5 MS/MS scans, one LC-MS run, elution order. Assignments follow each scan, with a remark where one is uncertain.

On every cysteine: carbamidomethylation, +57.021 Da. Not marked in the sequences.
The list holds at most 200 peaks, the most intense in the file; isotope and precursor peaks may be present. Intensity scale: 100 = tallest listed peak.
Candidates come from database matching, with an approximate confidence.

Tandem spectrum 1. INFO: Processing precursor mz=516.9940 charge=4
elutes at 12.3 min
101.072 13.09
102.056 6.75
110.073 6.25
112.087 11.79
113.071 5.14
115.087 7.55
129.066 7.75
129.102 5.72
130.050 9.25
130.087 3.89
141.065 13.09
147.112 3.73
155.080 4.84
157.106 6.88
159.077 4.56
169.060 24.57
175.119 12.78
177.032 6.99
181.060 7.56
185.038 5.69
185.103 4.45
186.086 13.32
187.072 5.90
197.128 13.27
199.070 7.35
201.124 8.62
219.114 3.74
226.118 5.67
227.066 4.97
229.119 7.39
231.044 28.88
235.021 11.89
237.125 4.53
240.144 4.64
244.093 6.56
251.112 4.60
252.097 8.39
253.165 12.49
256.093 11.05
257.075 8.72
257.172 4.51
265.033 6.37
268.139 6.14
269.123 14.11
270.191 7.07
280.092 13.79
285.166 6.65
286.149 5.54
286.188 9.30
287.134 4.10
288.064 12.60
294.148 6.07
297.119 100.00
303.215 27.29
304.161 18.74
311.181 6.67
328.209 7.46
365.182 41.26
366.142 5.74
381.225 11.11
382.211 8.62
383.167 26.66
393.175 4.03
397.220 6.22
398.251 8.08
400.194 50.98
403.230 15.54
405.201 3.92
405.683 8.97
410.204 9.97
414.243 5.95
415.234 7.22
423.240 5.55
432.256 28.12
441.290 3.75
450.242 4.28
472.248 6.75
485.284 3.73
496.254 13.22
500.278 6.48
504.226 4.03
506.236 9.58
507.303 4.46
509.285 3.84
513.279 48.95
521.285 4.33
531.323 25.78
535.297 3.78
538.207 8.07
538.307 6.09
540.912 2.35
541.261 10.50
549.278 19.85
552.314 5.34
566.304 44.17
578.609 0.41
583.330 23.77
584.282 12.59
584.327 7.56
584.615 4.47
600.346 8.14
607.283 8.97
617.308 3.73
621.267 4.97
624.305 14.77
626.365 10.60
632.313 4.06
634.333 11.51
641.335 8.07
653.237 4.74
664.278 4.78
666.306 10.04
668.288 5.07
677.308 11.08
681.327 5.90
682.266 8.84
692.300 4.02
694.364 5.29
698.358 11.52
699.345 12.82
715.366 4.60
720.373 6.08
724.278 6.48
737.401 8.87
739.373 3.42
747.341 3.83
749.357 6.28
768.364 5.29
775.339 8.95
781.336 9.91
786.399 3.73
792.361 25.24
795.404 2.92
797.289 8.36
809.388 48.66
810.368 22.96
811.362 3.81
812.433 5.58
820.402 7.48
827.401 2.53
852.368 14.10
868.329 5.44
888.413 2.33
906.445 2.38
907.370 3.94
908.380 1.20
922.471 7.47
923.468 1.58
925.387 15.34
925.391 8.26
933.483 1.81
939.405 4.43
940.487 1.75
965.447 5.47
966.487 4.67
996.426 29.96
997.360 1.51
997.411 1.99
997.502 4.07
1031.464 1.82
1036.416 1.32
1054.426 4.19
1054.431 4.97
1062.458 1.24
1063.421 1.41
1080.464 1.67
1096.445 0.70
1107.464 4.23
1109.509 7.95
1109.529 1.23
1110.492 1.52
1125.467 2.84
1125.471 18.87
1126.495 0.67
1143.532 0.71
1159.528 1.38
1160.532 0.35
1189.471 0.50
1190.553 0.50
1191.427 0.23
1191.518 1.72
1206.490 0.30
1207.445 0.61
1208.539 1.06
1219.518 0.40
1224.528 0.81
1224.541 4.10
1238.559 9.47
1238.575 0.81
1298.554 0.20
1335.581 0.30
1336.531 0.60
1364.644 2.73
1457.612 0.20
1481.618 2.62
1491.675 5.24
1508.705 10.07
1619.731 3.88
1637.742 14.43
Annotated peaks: no ion series assigned
Call: unidentified

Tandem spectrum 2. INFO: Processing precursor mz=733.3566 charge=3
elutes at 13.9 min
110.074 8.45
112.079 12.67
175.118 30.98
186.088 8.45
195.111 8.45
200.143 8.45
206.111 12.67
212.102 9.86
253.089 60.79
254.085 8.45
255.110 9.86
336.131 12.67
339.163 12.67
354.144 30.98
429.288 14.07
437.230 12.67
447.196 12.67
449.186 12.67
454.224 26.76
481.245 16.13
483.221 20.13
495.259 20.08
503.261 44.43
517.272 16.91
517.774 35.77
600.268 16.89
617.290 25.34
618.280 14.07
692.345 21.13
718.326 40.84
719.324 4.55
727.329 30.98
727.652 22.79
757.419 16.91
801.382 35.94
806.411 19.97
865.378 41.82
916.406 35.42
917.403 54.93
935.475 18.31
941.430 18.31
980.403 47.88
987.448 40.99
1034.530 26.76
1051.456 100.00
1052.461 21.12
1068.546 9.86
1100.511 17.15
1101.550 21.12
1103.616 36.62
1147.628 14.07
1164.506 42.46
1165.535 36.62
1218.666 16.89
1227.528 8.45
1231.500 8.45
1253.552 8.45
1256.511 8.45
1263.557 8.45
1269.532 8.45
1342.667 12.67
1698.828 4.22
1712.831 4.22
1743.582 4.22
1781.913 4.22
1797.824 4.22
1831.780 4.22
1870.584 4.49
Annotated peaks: 175.118: y1 +R; 195.111: y3++ +VD; 503.261: y5 +GG; 617.290: y6 +N; 865.378: y8 +M(ox)T; 980.403: y9 +D; 1051.456: y10 +A; 253.089: b2 +DH; 354.144: b3 +T; 806.411: b7; 935.475: b8 +Q(deam); 1034.530: b9 +V; 517.774: b9++; 1147.628: b10 +L; 1218.666: b11 +A; 600.268: y6-NH3; 987.448: y10-CH4SO; 801.382: y15-H2O++; 1698.828: y16-H2O; 336.131: b3-H2O; 110.074: immonium H; 1052.461: y10 isotope
Call: DHTKPVQQ(deam)VLADM(ox)TNGGVDR (prob. 80%); or DHTKPVQ(deam)QVLADM(ox)TNGGVDR (prob. 10%)
These differ only in where the modification sits.

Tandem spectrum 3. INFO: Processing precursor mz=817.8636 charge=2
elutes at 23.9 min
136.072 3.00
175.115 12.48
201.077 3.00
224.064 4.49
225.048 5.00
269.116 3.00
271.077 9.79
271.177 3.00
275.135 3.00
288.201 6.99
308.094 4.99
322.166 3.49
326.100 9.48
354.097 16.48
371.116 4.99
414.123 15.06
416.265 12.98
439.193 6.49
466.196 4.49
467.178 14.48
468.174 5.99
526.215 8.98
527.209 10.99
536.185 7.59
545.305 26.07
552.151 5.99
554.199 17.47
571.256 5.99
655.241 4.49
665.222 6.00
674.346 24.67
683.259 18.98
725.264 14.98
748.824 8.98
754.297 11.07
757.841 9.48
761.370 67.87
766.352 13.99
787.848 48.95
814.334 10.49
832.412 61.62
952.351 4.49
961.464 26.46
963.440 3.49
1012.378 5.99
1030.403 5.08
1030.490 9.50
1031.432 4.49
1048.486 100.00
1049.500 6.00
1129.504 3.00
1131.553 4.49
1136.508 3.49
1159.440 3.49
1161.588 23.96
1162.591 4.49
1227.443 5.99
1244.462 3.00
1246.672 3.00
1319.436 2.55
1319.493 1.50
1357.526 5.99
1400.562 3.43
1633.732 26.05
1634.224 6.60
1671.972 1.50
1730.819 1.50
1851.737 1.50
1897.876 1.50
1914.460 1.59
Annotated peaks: 175.115: y1 +R; 288.201: y2 +L; 416.265: y3 +Q; 545.305: y4 +E; 674.346: y5 +E; 761.370: y6 +S; 832.412: y7 +A; 271.177: y2-NH3; 1633.732: p
Call: S(ph)VS(ph)IVRASEEQLR as its M+1 isotope (prob. 85%)
Chemical formula: C61H110N20O28P2 | Calculated mass: 1632.7274 Da | Share of listed intensity explained: 30%

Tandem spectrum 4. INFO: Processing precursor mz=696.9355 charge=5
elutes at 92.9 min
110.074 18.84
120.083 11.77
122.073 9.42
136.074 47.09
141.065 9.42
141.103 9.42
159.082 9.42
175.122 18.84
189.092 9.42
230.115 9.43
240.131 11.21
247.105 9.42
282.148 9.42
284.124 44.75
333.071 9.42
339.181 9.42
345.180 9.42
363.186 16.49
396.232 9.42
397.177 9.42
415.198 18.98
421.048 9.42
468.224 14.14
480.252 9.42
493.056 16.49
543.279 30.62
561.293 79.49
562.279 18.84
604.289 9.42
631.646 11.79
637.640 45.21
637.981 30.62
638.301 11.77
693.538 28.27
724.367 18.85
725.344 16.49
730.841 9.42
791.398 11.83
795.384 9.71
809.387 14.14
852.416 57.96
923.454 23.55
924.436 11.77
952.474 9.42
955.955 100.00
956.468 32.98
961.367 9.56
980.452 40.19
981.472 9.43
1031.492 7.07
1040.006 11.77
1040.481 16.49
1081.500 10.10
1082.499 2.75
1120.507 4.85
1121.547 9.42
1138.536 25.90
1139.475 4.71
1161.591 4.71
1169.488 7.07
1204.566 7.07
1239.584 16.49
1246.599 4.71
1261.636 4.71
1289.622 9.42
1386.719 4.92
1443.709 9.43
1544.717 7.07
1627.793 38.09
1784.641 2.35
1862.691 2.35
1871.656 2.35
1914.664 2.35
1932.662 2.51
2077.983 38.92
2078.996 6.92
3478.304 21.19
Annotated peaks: 363.186: y3 +TDK; 561.293: y5 +PT; 795.384: y7 +AY; 852.416: y8 +G; 923.454: y9 +A; 980.452: y10 +G; 1081.500: y11 +T; 1138.536: y12 +G; 1239.584: y13 +T; 230.115: b3 +GTA; 468.224: b5 +HT; 1246.599: b12; 1627.793: b17; 543.279: b17+++; 955.955: b20++ +PAD; 637.640: b20+++; 1040.006: b22++ +PA; 1121.547: b23++ +Y; 345.180: y3-H2O; 1120.507: y12-H2O; 141.065: b2-H2O; 604.289: b7-H2O; 1031.492: b22-NH3++; 693.538: p-NH3^5; 284.124: internal PAD; 396.232: internal RPAA; 110.074: immonium H; 136.074: immonium Y; 637.981: b20+++ isotope; 1082.499: y11 isotope
Call: GTAHTGPHGHHRPAAAAPADPAYTGTGAGAYPTTDK (prob. 90%)
Chemical formula: C150H222N48O49 | Calculated mass: 3479.6355 Da | Share of listed intensity explained: 59% | Peptide ends: one end was not made by the enzyme

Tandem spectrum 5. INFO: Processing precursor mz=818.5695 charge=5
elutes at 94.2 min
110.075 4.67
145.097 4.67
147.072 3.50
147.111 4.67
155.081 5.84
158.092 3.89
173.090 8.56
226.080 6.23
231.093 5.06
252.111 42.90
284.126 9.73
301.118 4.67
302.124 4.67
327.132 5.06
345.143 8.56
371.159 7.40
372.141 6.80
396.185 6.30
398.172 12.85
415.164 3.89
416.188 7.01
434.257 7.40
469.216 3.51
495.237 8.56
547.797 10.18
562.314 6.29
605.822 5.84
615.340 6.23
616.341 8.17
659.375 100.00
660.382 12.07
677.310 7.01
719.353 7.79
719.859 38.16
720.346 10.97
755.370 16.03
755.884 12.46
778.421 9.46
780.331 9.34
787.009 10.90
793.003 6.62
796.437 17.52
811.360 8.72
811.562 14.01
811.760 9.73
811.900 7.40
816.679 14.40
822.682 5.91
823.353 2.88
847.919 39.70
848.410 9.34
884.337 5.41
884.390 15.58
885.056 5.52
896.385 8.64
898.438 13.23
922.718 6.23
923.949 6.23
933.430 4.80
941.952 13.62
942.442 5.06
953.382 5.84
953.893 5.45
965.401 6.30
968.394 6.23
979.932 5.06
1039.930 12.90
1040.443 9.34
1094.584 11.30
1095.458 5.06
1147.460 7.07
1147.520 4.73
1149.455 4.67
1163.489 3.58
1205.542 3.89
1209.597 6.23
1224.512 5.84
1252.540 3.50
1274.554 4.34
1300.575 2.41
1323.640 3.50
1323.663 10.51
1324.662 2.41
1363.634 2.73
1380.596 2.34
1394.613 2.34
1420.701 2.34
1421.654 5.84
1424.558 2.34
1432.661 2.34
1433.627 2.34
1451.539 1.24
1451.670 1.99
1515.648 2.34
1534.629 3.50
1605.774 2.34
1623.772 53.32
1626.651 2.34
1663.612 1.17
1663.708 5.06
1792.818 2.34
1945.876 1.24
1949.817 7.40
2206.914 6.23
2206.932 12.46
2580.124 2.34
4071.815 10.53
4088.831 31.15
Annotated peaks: 147.111: y1 +K; 434.257: y4 +STV; 562.314: y6 +GA; 659.375: y7 +P; 796.437: y8 +H; 1094.584: y11 +GQI; 547.797: y11++; 1209.597: y12 +N(deam); 1323.663: y13 +N; 719.859: y14++ +D; 755.370: y15++ +A; 1623.772: y16 +N; 847.919: y17++ +A; 898.438: y18++ +T; 941.952: y19++ +S; 173.090: b2 +AT; 884.390: b9; 1949.817: b19; 1039.930: b20++ +E; 2206.932: b21 +Q; 1147.460: b22++ +S; 822.682: b24+++ +TA; 2580.124: b25 +N; 922.718: b27+++ +AD; 778.421: y8-H2O; 1420.701: y14-H2O; 1421.654: y14-NH3; 1605.774: y16-H2O; 933.430: y19-NH3++; 155.081: b2-H2O; 284.126: b3-H2O; 398.172: b4-H2O; 1095.458: b21-NH3++; 1224.512: b24-H2O++; 145.097: a2; 660.382: y7 isotope; 1324.662: y13 isotope
Call: ATENPADNAAHKDDQGNAEEQSTANADNN(deam)GQIHPGASTVK (prob. 80%); or ATENPADNAAHKDDQGNAEEQSTANADN(deam)NGQIHPGASTVK (prob. 10%)
These differ only in where the modification sits.

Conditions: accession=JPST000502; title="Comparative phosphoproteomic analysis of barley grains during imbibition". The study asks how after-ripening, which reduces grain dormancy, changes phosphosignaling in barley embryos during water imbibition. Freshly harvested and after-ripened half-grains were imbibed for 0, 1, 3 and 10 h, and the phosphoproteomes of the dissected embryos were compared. Sample conditions: organism: Hordeum vulgare; strain: Golden Promise; material: embryo; extract: phosphopeptide enrichment (HAMMOC, titania). Enzymatic digestion was performed using trypsin. Spectrometer: TripleTOF 5600.